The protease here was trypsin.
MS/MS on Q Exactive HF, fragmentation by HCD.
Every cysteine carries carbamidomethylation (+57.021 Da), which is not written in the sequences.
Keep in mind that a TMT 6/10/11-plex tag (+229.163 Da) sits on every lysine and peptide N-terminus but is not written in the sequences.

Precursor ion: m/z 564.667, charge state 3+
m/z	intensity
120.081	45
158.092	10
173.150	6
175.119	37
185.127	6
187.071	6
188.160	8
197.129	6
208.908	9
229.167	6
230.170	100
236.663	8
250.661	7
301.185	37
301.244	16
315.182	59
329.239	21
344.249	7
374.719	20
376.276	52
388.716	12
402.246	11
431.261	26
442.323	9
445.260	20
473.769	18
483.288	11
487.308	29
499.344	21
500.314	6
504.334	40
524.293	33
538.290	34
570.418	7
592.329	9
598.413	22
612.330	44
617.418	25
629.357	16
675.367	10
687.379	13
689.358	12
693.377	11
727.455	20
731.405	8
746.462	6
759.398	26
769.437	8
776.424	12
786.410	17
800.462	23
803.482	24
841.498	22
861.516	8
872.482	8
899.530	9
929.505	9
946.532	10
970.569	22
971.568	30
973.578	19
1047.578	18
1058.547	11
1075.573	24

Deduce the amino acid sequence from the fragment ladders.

The precursor ion (m/z 564.667, charge 3+) has a neutral mass of 1690.979 Da.

The y-ion series, read from the C-terminus, with a start of 19.018 (water plus a proton):
y1 376.276: +357.258 = K(+229.16)
y2 504.334: +128.058 = Q
y3 617.418: +113.084 = L/I
y4 746.462: +129.044 = E
y5 803.482: +57.020 = G
Last y ion to MH+: 888.50 = an open gap

Here is the b series, read from the N-terminus and starting from a proton (1.007):
b2 500.314: +499.307 = a gap, perhaps N + R, after taking off the terminal +229.16
b3 629.357: +129.043 = E
b4 776.424: +147.067 = F
b6 946.532: +170.108 = a gap, perhaps A + V, or G + L/I
b7 1075.573: +129.041 = E
Interval from the last b ion to the full peptide (MH+ less H2O): 598.40 = an open gap

Between the cleavages of b 776.424 and y 803.482, by the precursor mass: 113.09 = L/I

Together the steps give [gap 499.307]EFLGELQK, with each open stretch written as its mass. Read L as L or I.

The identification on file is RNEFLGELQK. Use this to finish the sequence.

499.307 = [TMT6plex]-RN (calculated 499.307)
Its calculated mass is 1690.977 Da, and the precursor gives 1690.979.

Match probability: 99%
Ions assigned: {"120.081": "immonium F", "187.071": "int(GE)", "230.170": "tag ion", "250.661": "b2++", "315.182": "b3++", "376.276": "y1", "388.716": "b4++", "402.246": "y5++", "445.260": "b5++", "473.769": "b6++", "483.288": "b2-NH3", "487.308": "y2-NH3", "500.314": "b2", "504.334": "y2", "538.290": "b7++", "612.330": "b3-NH3", "617.418": "y3", "629.357": "b3", "746.462": "y4", "759.398": "b4-NH3", "776.424": "b4", "803.482": "y5", "872.482": "b5-NH3", "929.505": "b6-NH3", "946.532": "b6", "1047.578": "a7", "1058.547": "b7-NH3", "1075.573": "b7"}